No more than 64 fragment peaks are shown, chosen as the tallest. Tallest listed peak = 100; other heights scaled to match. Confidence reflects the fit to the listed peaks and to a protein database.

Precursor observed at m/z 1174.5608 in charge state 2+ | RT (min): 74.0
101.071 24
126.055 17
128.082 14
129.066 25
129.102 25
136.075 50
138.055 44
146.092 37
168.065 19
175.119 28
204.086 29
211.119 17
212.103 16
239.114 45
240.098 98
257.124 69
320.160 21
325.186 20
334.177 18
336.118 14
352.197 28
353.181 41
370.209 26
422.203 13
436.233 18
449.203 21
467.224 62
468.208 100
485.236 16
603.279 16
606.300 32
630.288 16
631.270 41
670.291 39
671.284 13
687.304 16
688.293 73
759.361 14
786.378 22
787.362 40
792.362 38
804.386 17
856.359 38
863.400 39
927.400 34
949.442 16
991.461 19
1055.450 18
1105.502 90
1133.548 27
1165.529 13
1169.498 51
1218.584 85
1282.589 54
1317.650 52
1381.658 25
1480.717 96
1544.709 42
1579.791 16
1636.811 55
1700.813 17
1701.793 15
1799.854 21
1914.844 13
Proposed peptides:
- QQLDYGVYVINQAGESM[+15.9949]FNR - 0.90
Monoisotopic mass: 2347.0903 Da
Matched intensity: 82%
Bonds covered: 14 of 19
Neutral mass: 2347.107 Da
Residues the ladder does not order: G6-V7, G14-E15, S16-M17, F18-N19
Annotation:
101.071 24 a1
126.055 17 n/a
128.082 14 n/a
129.066 25 internal-AG
129.102 25 n/a
136.075 50 Imm-Y
138.055 44 n/a
146.092 37 n/a
168.065 19 n/a
175.119 28 y1
204.086 29 n/a
211.119 17 n/a
212.103 16 n/a
239.114 45 b2-H2O
240.098 98 b2-NH3
257.124 69 b2
320.160 21 internal-YGV
325.186 20 n/a
334.177 18 n/a
336.118 14 internal-DYG
352.197 28 b3-H2O
353.181 41 b3-NH3
370.209 26 b3
422.203 13 n/a
436.233 18 y3
449.203 21 internal-LDYG
467.224 62 b4-H2O
468.208 100 b4-NH3
485.236 16 b4
603.279 16 n/a
606.300 32 y5-CH4SO
630.288 16 b5-H2O
631.270 41 b5-NH3
670.291 39 y5
671.284 13 n/a
687.304 16 b6-H2O
688.293 73 b6-NH3
759.361 14 n/a
786.378 22 b7-H2O
787.362 40 b7-NH3
792.362 38 y7-CH4SO
804.386 17 b7
856.359 38 y7
863.400 39 y8-CH4SO
927.400 34 y8
949.442 16 b8-H2O
991.461 19 y9-CH4SO
1055.450 18 y9
1105.502 90 y10-CH4SO
1133.548 27 n/a
1165.529 13 parent-H2O²⁺
1169.498 51 y10
1218.584 85 y11-CH4SO
1282.589 54 y11
1317.650 52 y12-CH4SO
1381.658 25 y12
1480.717 96 y13-CH4SO
1544.709 42 y13
1579.791 16 y14-CH4SO
1636.811 55 y15-CH4SO
1700.813 17 y15
1701.793 15 n/a
1799.854 21 n/a
1914.844 13 n/a

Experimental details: Source organism: Sus scrofa domesticus. Sample conditions: strain: primary endometrial cells; material: extracellular vesicles from cell culture medium; medium: DMEM without fetal bovine serum. The peptides result from digestion with trypsin. Instrument | Q Exactive.